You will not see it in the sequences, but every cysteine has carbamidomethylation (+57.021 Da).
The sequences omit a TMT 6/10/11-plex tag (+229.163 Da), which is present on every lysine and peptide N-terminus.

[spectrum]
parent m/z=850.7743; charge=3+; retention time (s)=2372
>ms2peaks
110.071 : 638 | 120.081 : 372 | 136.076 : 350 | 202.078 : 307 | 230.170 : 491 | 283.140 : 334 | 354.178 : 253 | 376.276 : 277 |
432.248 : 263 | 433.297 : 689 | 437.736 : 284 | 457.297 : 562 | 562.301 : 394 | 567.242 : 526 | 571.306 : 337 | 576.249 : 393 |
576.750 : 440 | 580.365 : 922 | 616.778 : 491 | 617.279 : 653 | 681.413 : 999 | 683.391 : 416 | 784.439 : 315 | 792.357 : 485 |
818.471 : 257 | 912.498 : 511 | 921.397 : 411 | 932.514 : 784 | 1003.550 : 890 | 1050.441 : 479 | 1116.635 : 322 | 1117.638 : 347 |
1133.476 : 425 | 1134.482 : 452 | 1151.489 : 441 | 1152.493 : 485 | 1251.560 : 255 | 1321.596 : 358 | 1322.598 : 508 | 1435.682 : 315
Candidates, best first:
#1 MAMNDEETVALIAGGHTFGK, probability 0.99
PTMs: only the fixed ones | Calculated mass: 2549.3024 Da | Intensity explained: 61% | Cleavages seen: 14 of 19 | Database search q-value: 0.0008 | Precursor neutral mass: 2549.301 Da
Assigned peaks:
y1 376.276
y2 433.297
y3 580.365
y4 681.413
y5 818.471
y7 932.514
y8 1003.550
y9 1116.635
b2 432.248
b5 792.357
b6 921.397
b7 1050.441
b8 1151.489
b10 1321.596
b8-H2O 1133.476
immonium H 110.071
immonium F 120.081
cleaved tag 230.170
y9+i 1117.638
b8-H2O+i 1134.482
b8+i 1152.493
b10+i 1322.598

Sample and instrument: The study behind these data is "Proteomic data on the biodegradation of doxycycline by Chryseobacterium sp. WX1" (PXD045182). The material is from Chryseobacterium sp. P567. The sample: strain: WX1; material: cells; time: 24 h; medium: doxycycline degradation medium. The protease here was trypsin. MS2 spectra: HCD, acquired on Orbitrap Exploris 480.